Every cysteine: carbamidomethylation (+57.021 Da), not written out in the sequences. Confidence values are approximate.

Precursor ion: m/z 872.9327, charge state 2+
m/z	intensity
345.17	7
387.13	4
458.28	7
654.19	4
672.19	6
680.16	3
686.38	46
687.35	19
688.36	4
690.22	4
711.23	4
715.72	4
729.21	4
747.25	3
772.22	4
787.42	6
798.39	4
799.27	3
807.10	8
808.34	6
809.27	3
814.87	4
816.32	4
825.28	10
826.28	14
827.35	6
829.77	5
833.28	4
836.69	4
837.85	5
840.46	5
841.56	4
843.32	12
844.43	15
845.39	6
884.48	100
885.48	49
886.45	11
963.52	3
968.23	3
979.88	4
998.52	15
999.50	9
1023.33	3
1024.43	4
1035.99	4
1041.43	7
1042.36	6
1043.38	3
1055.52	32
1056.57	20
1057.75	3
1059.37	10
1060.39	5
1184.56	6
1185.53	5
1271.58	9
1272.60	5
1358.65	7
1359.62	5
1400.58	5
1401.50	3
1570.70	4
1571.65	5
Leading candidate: DSLASSEGNPTPMLAVR [99%]
Modified residues: none
Bond coverage: 11 of 16
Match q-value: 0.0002
Protein's organism: Schizosaccharomyces pombe
Peak assignments: y3 +AVR (345.17) | y4 +L (458.28) | y6 +PM (686.38) | y7 +T (787.42) | y8 +P (884.48) | y9 +N (998.52) | y10 +G (1055.52) | y11 +E (1184.56) | y12 +S (1271.58) | y13 +S (1358.65) | b4 (387.13) | b7 +SSE (690.22) | b8 +G (747.25) | b11 +NPT (1059.37) | b14 +PML (1400.58) | b16 +AV (1570.70) | b7-18 (672.19) | b8-18 (729.21) | b9-18 (843.32) | b9-17 (844.43) | b11-18 (1041.43) | y6 isotope (687.35) | b9-17 isotope (845.39) | y8 isotope (885.48) | y9 isotope (999.50) | y10 isotope (1056.57) | b11 isotope (1060.39) | y11 isotope (1185.53) | y12 isotope (1272.60) | y13 isotope (1359.62) | b14 isotope (1401.50) | b16 isotope (1571.65)

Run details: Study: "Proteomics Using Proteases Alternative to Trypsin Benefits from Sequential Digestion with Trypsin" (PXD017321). Species: Schizosaccharomyces pombe OY26. Recorded for this sample: strain: oy26; material: whole cell lysate; extract: in-gel digest with AspN. Digestion: Asp-N. Run on LTQ Orbitrap Elite, fragmented with CID. MS2 resolution: low (0.5 m/z tolerance).